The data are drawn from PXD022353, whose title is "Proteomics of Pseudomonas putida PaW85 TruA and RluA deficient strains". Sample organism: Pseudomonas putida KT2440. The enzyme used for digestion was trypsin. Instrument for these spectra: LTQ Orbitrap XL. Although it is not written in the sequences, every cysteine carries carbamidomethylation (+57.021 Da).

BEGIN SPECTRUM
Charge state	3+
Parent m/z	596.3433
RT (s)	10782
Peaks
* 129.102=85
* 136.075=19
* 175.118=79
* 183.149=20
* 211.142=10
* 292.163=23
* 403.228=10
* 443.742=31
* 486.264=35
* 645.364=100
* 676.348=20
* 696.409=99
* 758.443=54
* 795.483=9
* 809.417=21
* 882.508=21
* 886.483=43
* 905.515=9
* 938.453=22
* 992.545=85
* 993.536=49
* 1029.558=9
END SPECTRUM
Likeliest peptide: LRDTPIVSFINKLDR (secure)
Molecular formula: C80H135N23O23; Calculated mass: 1786.0101 Da; Protein: Peptide chain release factor 3 (prfC, Q88PH8); Protein positions: 130-144; Observed mass: 1786.008 Da
Annotated peaks:
- 645.364: y5
- 696.409: b6
- 992.545: y8
- 175.118: y1
- 758.443: y6
- 486.264: b4
- 292.163: b5^2+
- 882.508: b8
- 183.149: internal-PI-28
- 211.142: internal-PI
- 403.228: y3
- 905.515: y7
- 795.483: b7
- 1029.558: b9